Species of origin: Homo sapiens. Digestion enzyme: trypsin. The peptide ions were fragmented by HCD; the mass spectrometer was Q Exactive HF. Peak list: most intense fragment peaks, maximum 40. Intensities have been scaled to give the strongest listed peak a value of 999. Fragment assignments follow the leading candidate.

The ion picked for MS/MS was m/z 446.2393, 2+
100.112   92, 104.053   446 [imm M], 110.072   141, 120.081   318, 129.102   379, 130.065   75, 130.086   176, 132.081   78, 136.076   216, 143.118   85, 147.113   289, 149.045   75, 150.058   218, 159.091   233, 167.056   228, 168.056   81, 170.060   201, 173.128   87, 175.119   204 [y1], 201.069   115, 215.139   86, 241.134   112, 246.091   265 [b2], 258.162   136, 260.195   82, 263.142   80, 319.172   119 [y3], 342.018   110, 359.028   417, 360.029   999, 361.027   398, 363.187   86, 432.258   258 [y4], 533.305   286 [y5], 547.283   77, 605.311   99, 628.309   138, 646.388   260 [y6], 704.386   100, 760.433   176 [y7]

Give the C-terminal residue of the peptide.
R (arginine).

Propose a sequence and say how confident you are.
MNLTLGSR (prob. 99%)